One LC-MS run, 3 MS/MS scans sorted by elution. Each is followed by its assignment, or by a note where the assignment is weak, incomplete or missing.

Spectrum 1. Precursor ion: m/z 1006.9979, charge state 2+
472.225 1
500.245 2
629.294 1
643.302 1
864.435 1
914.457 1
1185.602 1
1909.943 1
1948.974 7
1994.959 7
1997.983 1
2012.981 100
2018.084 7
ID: NATNVEQAFM(+15.99)TMAAEIKK (30%) or NATNVEQAFMTM(+15.99)AAEIKK (30%) or something else (40%)
Same sequence; the site is what is uncertain.
Assignments under the best match: b5 (500.245), b6 (629.294), y16++ (914.457), y10 (1185.602), parent (2012.981)

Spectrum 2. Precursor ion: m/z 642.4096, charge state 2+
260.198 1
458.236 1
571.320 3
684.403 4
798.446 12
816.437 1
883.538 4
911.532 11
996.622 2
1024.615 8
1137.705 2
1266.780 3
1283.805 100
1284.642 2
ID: RATEILNLLLK (99%)
Elemental formula: C58H106N16O16
Backbone bonds with an ion: 7 of 10
Order not shown by the fragments: R1-E4
Assignments: y2 (260.198), b4 (458.236), b5 (571.320), b6 (684.403), b7 (798.446), a8 (883.538), b8 (911.532), a9 (996.622), b9 (1024.615), b10 (1137.705), parent (1283.805)

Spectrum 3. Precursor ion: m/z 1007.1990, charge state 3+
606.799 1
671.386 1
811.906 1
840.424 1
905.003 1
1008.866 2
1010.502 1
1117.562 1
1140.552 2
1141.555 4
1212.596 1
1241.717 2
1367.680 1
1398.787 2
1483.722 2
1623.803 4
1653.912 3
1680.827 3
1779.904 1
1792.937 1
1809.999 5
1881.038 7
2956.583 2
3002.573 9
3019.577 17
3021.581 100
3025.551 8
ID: LPFKPTTPVIM(+15.99)VGPGTGVAPFM(+15.99)GFIQER (60%) or something else (40%)
Assignments: y15++ (811.906), y16++ (840.424), b18++ (905.003), y9 (1140.552), y12 (1367.680), parent (3019.577)

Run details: Organism: Mus musculus. Sample conditions: extract: BONCAT-labelled protein enrichment (DBCO beads). The peptides result from digestion with trypsin. These spectra were measured on timsTOF Pro.